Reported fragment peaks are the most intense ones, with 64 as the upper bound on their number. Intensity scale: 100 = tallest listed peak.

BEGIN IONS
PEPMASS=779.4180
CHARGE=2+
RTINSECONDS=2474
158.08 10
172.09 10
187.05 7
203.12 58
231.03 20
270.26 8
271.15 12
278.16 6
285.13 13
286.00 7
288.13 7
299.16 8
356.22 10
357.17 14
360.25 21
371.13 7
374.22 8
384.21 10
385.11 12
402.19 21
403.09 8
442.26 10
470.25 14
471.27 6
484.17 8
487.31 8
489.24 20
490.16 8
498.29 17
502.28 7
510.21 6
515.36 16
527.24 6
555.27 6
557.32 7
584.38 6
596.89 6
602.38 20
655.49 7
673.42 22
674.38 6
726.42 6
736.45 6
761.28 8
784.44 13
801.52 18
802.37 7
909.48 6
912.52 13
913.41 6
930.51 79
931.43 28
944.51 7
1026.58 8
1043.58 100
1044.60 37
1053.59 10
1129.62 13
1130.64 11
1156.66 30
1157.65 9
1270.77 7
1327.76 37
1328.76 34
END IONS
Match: MVGNIIEQALEGGVK
Certainty: very high
Chemical formula: C67H116N18O22S | Share of listed intensity explained: 76% | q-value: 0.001 | Neutral mass: 1556.821 Da | Peptide ends: one end was not made by the enzyme
Peak identities:
a2 203.12
b2 231.03
b3-H2O 270.26
b3-NH3 271.15
y3-H2O 285.13
b3 288.13
y4 360.25
a4 374.22
b4-H2O 384.21
b4-NH3 385.11
b4 402.19
b4 iso1 403.09
a5 487.31
y5 489.24
y5 iso1 490.16
b5-NH3 498.29
b5 515.36
y6-H2O 584.38
y6 602.38
y7 673.42
y7 iso1 674.38
y8-NH3 784.44
y8 801.52
y8 iso1 802.37
y9-H2O 912.52
y9 930.51
y9 iso1 931.43
y10-NH3 1026.58
y10 1043.58
y10 iso1 1044.60
y11 1156.66
y11 iso1 1157.65
y12 1270.77
y13 1327.76
y13 iso1 1328.76

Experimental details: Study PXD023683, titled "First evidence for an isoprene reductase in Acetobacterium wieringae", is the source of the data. Pooled cell aggregates bead-beaten, 30 kDa filter washed, FASP with DTT/iodoacetamide and trypsin; nanoLC C18 30 min gradient, Orbitrap Fusion Lumos positive ESI data-dependent acquisition, label-free. The sample: organism: enrichment culture (Acetobacterium wieringae and Comamonas sp.); material: cells; medium: H2/bicarbonate minimal medium; treatment: no isoprene; time: 10 days. The peptides come from proteins digested with trypsin. Instrument: Orbitrap Fusion Lumos, HCD. Fragment masses are of low resolution, good to about 0.5 m/z.